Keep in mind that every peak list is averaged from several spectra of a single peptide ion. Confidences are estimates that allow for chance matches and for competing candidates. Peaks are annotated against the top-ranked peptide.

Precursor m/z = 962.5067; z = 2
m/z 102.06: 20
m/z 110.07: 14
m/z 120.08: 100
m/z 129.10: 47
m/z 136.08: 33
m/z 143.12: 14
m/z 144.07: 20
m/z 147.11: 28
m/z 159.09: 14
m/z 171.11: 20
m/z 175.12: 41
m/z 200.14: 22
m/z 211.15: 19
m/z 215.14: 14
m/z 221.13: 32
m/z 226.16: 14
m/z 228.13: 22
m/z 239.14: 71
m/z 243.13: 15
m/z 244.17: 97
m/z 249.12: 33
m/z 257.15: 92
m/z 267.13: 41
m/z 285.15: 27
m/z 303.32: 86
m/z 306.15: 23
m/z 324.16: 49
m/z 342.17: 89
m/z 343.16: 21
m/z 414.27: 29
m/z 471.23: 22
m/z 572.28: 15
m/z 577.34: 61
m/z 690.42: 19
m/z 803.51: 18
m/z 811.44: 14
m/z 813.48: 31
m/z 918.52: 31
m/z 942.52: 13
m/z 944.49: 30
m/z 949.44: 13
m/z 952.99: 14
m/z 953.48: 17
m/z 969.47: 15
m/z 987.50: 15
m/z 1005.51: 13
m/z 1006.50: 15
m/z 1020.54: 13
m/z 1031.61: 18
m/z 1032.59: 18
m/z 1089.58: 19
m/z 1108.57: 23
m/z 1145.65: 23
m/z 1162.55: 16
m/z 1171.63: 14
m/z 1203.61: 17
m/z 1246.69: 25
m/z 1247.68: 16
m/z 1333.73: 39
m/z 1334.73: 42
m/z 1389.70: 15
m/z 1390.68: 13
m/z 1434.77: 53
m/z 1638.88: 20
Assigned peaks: y1+ at 147.11 | y2+ at 244.17 | y4+ at 414.27 | y5+ at 577.34 | y6+ at 690.42 | y7+ at 803.51 | y8+ at 918.52 | y9+ at 1031.61 | y10+ at 1145.65 | y11+ at 1246.69 | y12+ at 1333.73 | y13+ at 1434.77 | y15+ at 1638.88 | b3+ at 343.16 | b9+ at 1006.50 | y1-H2O+ at 129.10 | y2-H2O+ at 226.16 | y15-NH3++ at 811.44 | precursor-H2O++ at 953.48 | GFT internal at 306.15 | imm E at 102.06 | imm F at 120.08 | imm Y at 136.08 | y11+ 13C at 1247.68 | y12+ 13C at 1334.73
Proposed peptide: (+43.01)-EIGFTSTNIDLIYGLPK
Probability: 0.99
Chemical formula: C88H138N20O28 | Monoisotopic mass: 1922.9989 Da | Explained intensity: 44% | From protein: Oxygen-independent coproporphyrinogen III oxidase (hemN, P32131) | Position in protein: 200-216 | Species: Escherichia coli

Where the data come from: Sample from Escherichia coli. Peptide fragmentation: HCD.